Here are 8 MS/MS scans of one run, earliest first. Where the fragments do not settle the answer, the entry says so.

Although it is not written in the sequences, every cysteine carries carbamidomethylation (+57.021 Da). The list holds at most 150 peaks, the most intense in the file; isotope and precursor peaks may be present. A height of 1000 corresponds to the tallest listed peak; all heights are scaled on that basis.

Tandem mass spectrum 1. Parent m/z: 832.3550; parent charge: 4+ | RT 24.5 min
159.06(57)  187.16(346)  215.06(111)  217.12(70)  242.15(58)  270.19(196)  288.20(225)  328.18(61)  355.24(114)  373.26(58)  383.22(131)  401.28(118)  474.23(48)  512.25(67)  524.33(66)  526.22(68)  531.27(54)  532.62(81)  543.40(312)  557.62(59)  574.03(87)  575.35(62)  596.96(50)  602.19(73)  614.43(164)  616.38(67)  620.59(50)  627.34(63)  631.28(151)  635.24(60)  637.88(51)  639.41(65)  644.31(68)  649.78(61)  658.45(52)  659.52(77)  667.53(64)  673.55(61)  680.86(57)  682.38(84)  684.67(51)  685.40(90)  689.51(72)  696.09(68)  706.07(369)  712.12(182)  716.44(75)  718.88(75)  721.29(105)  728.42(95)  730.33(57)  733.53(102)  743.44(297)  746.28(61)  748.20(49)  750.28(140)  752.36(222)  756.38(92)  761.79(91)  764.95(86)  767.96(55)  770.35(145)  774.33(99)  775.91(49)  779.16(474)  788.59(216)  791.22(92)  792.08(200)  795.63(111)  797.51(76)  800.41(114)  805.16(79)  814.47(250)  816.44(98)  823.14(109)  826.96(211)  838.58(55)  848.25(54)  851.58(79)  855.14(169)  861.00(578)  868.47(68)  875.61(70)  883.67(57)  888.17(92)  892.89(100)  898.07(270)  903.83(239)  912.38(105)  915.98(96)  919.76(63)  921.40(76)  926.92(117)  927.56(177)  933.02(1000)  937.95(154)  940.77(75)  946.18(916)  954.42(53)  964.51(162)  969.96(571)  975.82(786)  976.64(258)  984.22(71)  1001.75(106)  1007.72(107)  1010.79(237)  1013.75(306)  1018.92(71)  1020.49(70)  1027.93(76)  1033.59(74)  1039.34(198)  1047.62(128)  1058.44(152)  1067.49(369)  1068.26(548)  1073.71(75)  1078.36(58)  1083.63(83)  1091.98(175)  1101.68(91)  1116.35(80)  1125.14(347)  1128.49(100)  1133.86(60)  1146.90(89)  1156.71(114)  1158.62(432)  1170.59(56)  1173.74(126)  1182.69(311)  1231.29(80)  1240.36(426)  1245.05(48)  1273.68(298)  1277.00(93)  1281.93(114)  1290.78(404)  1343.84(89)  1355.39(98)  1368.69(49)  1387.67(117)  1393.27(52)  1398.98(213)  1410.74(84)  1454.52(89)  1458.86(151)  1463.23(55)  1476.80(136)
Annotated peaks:
ion	m/z
y5	543.40
y6	614.43
y7	743.44
y11	1101.68
y12	1158.62
y13	1273.68
y14	1410.74
y14^2+	706.07
y19^2+	946.18
y20^2+	1010.79
y21^2+	1039.34
y22^2+	1067.49
y23^2+	1125.14
y24^2+	1182.69
y25^2+	1240.36
y26^2+	1290.78
y26^3+	861.00
y27^2+	1355.39
y28^2+	1398.98
y28^3+	933.02
y29^2+	1463.23
y29^3+	975.82
y30^3+	1013.75
b2	187.16
b3	288.20
b4	401.28
y24-18^2+	1173.74
b3-18	270.19
b7-18	728.42
a2	159.06
Peptide matches: {"DATLESETDDDGGEPARGVHDGEGGDEAPSPSR as its M+1 isotope": "high"}
Theoretical neutral mass: 3324.3887 Da | Share of listed intensity explained: 42% | Bonds covered: 20 of 32 | Order not shown by the fragments: D1-A2, P15-V19, E23-D26, P29-R33

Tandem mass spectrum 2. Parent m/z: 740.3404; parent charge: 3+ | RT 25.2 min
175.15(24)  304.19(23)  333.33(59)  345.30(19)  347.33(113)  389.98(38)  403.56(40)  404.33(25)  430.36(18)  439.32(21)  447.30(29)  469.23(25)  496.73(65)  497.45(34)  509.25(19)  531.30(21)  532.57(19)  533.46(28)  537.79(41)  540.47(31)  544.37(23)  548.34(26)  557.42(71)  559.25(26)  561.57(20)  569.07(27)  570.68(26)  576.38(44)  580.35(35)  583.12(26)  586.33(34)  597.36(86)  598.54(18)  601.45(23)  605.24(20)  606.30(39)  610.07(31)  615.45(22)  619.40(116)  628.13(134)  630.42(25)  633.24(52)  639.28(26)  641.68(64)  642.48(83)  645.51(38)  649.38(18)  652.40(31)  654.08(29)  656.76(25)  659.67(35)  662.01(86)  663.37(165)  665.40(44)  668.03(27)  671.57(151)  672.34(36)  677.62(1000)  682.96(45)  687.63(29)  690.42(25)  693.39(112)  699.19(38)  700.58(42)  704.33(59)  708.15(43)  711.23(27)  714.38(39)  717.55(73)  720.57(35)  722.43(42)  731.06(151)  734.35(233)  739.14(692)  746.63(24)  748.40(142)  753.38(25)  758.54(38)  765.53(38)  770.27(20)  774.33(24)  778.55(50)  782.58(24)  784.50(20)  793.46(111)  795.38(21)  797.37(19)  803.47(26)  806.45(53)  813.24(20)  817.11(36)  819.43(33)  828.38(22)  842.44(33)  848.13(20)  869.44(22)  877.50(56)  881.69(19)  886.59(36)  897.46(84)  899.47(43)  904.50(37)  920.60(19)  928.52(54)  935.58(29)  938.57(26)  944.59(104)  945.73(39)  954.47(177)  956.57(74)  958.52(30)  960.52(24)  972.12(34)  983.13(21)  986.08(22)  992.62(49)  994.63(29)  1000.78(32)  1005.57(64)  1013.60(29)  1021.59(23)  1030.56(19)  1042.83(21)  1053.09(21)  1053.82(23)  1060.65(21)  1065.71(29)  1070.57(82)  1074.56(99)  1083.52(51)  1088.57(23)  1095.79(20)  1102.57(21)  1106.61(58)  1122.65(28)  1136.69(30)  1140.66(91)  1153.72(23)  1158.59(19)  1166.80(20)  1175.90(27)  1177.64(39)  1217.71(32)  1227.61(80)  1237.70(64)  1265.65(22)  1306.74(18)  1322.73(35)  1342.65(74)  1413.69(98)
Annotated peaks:
ion	m/z
y1	175.15
y4	447.30
y5	576.38
y6	663.37
y8	897.46
y9	954.47
y10	1083.52
y11	1140.66
y12	1227.61
y13	1342.65
y14	1413.69
b5	580.35
b6	693.39
b6^2+	347.33
b7	806.45
b9	992.62
b11	1136.69
b12	1265.65
b13	1322.73
b13^2+	662.01
y7 or b14-18^2+	734.35
Peptide matches: {"HRN[Deamidated]GNIIADSGEGYASESNAR": "medium", "HRNGN[Deamidated]IIADSGEGYASESNAR": "very low"}

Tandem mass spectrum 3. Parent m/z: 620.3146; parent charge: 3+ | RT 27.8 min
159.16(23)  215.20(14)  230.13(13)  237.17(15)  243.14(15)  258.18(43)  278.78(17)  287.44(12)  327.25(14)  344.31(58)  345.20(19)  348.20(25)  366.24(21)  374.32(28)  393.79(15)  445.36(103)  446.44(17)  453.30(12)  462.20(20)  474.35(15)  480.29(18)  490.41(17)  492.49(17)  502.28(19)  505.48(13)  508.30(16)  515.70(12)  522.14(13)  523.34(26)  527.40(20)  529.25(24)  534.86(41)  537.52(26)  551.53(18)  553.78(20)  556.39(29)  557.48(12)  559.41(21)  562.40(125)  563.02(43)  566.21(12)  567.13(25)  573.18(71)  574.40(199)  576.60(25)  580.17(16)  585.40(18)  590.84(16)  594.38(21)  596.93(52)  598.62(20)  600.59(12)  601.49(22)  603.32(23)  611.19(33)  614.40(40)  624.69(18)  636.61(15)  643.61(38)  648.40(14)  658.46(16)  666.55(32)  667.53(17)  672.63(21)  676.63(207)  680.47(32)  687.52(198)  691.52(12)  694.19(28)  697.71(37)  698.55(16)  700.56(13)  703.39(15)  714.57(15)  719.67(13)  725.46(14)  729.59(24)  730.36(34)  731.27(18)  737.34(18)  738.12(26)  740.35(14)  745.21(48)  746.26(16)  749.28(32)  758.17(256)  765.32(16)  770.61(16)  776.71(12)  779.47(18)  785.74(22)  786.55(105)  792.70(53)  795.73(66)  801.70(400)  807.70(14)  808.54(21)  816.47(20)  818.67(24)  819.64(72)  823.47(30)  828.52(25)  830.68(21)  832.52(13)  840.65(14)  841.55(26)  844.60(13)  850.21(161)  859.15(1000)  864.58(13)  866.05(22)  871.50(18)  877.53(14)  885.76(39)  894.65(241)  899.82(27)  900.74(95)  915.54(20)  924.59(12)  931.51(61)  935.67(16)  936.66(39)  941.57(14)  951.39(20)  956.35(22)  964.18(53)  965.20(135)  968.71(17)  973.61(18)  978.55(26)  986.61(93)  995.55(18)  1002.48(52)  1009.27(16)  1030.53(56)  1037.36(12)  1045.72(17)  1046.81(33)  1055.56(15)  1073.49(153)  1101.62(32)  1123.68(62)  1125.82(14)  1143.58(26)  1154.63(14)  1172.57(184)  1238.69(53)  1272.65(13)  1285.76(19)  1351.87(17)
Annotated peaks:
ion	m/z
y3	374.32
y4	445.36
y5	574.40
y6	687.52
y6^2+	344.31
y7	786.55
y9	986.61
y10	1123.68
y10^2+	562.40
y11	1238.69
y12^2+	676.63
y13^2+	758.17
y14^2+	801.70
y15^2+	859.15
y16^2+	894.65
b3	258.18
b10	1073.49
b11	1172.57
y5-18	556.39
y15-18^2+	850.21
b6-18	603.32
y4 iso1	446.44
y5-18 iso1	557.48
Peptide matches: {"AADSYLDHE[Methyl]GVIEAARK": "fairly high"}
Theoretical neutral mass: 1857.9221 Da | Error: -0.1 ppm | Share of listed intensity explained: 55% | Bonds covered: 13 of 16 | Order not shown by the fragments: E9-G10, A15-K17

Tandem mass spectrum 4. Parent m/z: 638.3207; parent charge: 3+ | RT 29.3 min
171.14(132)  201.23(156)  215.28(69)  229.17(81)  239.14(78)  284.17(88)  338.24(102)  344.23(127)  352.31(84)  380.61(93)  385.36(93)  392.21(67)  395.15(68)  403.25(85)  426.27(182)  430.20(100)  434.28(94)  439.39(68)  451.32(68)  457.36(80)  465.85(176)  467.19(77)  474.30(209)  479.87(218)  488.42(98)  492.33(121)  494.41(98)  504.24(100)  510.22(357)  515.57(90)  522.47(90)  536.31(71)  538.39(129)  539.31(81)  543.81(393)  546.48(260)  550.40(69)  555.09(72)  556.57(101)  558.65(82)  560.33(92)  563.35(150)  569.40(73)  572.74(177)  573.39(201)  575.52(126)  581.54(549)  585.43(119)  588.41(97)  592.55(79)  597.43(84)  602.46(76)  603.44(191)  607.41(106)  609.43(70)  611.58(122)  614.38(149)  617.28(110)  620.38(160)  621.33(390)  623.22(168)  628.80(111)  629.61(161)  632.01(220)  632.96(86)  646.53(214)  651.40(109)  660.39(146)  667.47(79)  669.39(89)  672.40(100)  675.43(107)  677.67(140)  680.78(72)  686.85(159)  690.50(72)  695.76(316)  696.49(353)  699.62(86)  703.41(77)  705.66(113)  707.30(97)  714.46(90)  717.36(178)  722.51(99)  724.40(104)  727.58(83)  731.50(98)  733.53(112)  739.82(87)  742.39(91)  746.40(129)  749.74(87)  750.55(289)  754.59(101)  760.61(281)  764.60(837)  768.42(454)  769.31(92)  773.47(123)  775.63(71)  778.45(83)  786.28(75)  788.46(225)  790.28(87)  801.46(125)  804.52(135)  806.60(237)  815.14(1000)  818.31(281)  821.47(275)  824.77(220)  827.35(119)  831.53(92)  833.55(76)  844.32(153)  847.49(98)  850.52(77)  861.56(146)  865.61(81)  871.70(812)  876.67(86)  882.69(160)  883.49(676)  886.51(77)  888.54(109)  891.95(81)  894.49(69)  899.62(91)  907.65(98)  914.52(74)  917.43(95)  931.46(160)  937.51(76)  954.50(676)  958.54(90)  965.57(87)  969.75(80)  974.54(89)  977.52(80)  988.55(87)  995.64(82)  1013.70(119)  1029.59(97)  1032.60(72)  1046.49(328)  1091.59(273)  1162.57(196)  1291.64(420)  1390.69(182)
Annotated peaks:
ion	m/z
y3	403.25
y4	474.30
y5	621.33
y6	768.42
y7	883.49
y8	954.50
y9	1091.59
y9^2+	546.48
y10	1162.57
y12	1390.69
y12^2+	695.76
y13^2+	764.60
y13^3+	510.22
y14^2+	815.14
y14^3+	543.81
y15^2+	871.70
b2	171.14
b3	284.17
b4	385.36
b7	750.55
b8	821.47
b9	958.54
b9^2+	479.87
b10	1029.59
b10^2+	515.57
y8-17	937.51
a7	722.51
y15^3+ or y10^2+	581.54
b6-18 or y5-18	603.44
y11^2+ or b12^2+	646.53
y11 or b12	1291.64
y6 iso1	769.31
Peptide matches: {"AVITHVEAHADFFANNR as its M+1 isotope": "high"}
Theoretical neutral mass: 1910.9387 Da | Share of listed intensity explained: 43% | Bonds covered: 12 of 16 | Order not shown by the fragments: A1-V2, V6-E7, N15-R17

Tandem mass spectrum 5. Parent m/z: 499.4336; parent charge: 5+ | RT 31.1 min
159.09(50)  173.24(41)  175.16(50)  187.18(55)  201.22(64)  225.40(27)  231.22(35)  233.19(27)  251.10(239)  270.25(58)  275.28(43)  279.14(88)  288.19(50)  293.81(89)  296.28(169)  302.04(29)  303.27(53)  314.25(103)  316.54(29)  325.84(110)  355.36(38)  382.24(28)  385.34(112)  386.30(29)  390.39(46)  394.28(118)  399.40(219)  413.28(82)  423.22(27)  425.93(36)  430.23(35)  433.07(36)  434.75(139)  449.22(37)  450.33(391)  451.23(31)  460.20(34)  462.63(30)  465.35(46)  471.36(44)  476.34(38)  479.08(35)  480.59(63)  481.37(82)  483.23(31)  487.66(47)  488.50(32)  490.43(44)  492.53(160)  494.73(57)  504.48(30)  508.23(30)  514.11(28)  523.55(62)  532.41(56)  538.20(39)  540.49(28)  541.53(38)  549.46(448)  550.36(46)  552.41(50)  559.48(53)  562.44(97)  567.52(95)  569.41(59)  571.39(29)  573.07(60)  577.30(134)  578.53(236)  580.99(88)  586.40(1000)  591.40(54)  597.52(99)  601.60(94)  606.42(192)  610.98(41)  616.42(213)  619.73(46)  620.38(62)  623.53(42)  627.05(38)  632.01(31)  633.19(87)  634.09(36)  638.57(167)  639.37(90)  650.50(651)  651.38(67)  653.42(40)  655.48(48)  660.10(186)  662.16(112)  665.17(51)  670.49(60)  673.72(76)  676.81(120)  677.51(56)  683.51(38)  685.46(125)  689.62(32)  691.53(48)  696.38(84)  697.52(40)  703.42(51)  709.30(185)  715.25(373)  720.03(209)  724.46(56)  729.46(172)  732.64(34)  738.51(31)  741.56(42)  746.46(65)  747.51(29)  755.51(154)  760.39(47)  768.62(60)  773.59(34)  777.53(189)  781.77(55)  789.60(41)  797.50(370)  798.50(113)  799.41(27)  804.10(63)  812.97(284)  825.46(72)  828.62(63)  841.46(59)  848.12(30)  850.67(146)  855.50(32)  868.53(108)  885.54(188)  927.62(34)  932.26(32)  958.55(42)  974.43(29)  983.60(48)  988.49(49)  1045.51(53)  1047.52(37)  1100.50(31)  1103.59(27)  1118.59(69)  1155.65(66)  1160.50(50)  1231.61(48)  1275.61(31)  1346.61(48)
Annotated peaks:
ion	m/z
y1	175.16
y2	303.27
y3	450.33
y4	549.46
y5	650.50
y5^2+	325.84
y6	797.50
y6^2+	399.40
y7	868.53
y8	983.60
y8^2+	492.53
y10	1155.65
y10^2+	578.53
y11^2+	660.10
y12^2+	724.46
y14^2+	850.67
y14^3+	567.52
y17^3+	676.81
y18^3+	715.25
b2	187.18
b9	1045.51
b13^2+	755.51
b14^2+	812.97
y3 iso1	451.23
y5 iso1	651.38
y6 iso1	798.50
Peptide matches: {"ADYDLSKHDEYGDDAFTVFKR as its M+1 isotope": "high"}
Theoretical neutral mass: 2491.1292 Da | Share of listed intensity explained: 34% | Bonds covered: 15 of 20 | Order not shown by the fragments: A1-D2, L5-K7, H8-D9, G12-D13

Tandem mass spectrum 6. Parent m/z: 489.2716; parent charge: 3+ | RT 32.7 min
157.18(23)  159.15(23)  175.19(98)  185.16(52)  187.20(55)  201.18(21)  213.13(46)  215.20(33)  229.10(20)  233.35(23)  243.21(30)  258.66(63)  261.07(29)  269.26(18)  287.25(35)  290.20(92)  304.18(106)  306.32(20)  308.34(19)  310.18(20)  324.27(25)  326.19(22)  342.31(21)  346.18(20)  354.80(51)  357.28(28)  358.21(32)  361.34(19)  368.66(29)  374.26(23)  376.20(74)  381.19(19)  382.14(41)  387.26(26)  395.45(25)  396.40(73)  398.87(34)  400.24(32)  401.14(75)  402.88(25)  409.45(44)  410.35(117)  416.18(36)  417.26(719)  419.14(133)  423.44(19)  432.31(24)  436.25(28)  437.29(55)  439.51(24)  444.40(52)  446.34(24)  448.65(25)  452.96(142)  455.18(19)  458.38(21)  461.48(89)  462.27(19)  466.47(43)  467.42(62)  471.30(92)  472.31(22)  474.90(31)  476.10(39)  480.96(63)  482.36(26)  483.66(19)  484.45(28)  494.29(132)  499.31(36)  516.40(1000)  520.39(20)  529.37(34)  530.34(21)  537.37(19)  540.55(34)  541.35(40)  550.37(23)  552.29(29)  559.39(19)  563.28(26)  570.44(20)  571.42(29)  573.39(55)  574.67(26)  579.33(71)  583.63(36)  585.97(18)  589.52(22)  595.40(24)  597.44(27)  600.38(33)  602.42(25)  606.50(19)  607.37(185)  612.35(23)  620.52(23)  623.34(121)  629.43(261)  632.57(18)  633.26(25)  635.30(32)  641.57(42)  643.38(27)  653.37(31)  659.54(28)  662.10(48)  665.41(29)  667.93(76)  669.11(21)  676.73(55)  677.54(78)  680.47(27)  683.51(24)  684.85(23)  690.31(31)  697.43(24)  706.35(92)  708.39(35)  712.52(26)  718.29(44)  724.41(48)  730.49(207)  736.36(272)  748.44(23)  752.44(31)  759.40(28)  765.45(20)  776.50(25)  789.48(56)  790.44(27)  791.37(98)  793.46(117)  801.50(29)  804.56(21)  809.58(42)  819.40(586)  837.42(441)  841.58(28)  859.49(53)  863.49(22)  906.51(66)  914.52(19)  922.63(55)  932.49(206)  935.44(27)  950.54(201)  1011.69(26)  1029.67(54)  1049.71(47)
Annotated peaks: no ion series assigned
Peptide matches: no confident match

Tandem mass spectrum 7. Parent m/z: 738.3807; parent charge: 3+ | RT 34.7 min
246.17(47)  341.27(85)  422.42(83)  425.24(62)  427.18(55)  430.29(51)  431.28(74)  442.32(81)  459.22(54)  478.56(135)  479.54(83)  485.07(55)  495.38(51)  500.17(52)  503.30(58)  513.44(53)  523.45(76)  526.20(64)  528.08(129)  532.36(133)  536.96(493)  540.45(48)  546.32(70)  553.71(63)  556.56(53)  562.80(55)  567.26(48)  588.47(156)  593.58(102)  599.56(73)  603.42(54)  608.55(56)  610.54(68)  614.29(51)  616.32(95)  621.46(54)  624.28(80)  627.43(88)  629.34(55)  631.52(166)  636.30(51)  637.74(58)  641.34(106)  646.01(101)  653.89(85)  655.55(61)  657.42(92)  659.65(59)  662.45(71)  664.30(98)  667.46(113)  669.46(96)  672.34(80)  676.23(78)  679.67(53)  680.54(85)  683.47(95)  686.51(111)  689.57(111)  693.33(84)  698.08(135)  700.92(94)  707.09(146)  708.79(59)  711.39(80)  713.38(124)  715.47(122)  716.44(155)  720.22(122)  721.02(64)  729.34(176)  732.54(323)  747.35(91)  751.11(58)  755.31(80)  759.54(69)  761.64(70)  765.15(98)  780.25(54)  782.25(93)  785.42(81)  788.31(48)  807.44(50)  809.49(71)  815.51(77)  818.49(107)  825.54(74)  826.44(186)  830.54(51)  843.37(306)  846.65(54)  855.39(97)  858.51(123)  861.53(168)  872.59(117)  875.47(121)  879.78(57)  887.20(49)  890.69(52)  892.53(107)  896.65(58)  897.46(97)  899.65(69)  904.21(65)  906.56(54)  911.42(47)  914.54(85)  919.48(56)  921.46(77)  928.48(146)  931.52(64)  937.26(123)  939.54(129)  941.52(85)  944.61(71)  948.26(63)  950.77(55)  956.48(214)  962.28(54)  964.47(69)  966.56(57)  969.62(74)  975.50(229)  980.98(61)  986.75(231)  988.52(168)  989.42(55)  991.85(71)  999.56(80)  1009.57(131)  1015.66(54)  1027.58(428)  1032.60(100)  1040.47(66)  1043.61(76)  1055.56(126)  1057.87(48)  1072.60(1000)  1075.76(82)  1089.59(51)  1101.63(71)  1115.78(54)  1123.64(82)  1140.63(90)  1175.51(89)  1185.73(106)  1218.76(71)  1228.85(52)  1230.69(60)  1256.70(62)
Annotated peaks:
ion	m/z
y2	246.17
y5	532.36
y6	631.52
y7	732.54
y8	861.53
y9	975.50
y10	1072.60
y10^2+	536.96
y11	1185.73
y11^2+	593.58
y12	1256.70
b9	843.37
b10	956.48
b11	1027.58
b12	1140.63
y7-17	715.47
y10-17	1055.56
b11-18	1009.57
a10	928.48
Peptide matches: {"GGGPM[Oxidation]NEALLALPNETVTGQVK as its M+1 isotope": "fairly high"}
Theoretical neutral mass: 2211.1205 Da | Share of listed intensity explained: 29% | Bonds covered: 10 of 21 | Order not shown by the fragments: G1-L9, T18-Q20, V21-K22

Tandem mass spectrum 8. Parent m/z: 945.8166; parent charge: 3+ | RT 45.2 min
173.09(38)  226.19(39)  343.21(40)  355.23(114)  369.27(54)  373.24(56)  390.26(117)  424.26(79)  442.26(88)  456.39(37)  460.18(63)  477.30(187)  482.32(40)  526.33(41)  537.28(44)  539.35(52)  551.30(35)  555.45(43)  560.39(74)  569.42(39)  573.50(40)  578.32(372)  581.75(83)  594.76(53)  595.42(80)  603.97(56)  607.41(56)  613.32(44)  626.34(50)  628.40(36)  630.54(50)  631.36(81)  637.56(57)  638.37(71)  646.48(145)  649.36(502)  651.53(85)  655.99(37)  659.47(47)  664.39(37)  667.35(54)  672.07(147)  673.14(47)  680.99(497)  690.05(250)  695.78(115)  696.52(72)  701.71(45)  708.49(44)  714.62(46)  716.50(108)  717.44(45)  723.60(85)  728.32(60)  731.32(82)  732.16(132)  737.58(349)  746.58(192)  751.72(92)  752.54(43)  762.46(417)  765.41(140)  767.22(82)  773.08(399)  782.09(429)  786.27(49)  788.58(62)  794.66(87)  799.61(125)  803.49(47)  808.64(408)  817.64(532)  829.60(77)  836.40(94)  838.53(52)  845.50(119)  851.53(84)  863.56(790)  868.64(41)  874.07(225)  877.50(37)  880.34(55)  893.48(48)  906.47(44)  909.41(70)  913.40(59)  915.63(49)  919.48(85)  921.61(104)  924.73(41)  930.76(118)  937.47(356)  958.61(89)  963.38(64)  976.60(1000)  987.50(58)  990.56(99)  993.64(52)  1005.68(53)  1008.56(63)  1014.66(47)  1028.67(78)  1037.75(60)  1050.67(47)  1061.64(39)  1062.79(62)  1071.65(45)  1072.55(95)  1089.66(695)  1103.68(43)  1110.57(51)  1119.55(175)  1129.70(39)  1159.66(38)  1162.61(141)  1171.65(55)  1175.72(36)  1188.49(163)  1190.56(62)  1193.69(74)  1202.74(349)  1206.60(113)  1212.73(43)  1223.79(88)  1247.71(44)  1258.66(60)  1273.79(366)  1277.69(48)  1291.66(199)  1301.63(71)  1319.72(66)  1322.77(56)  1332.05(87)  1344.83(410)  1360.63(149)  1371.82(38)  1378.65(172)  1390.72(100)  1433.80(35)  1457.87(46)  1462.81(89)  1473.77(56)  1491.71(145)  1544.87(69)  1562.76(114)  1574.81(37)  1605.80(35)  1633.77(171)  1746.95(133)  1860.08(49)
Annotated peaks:
ion	m/z
y3	390.26
y4	477.30
y5	578.32
y6	649.36
y7	762.46
y8	863.56
y9	976.60
y10	1089.66
y11	1202.74
y12	1273.79
y13	1344.83
y14	1457.87
y15	1544.87
y15^2+	773.08
y25^2+	1332.05
b5	460.18
b8	836.40
b9	937.47
b11	1162.61
b11^2+	581.75
b12	1291.66
b12^2+	646.48
b13	1378.65
b13^2+	690.05
b14	1491.71
b14^2+	746.58
b15	1562.76
b15^2+	782.09
b16	1633.77
b16^2+	817.64
b17	1746.95
b17^2+	874.07
b18	1860.08
b18^2+	930.76
b20^2+	1037.75
b22^2+	1129.70
b24^2+	1223.79
y3-17	373.24
y5-18	560.39
y6-18	631.36
y8-18	845.50
y9-18	958.61
y10-18	1071.65
y10-17	1072.55
b5-18	442.26
b9-18	919.48
b13-18	1360.63
b13-18^2+	680.99
b14-18^2+	737.58
b16-18^2+	808.64
b18-18^2+	921.61
Peptide matches: {"TAN[Deamidated]GDYRGTPQESIAALLITLATSNEK": "fairly high"}
Theoretical neutral mass: 2834.4298 Da | Error: -0.6 ppm | Share of listed intensity explained: 66% | Bonds covered: 18 of 26 | Order not shown by the fragments: T1-A2, N3-D5, Y6-G8, P10-Q11, N25-K27

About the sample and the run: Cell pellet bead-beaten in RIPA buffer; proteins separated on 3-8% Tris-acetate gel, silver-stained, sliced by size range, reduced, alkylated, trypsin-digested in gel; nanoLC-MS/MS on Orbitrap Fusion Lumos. Recorded for this sample: run type: fraction series; organism: Candidatus Nanohaloarchaeum antarcticus with Halorubrum lacusprofundi (enrichment co-culture); material: cells (whole cell protein extract); extract: SDS-PAGE gel slice, in-gel trypsin digest; fraction: gel slice 95-175 kDa. The proteins were cleaved with trypsin. Acquisition instrument: Orbitrap Fusion Lumos. Fragment m/z values are accurate only to about 0.5.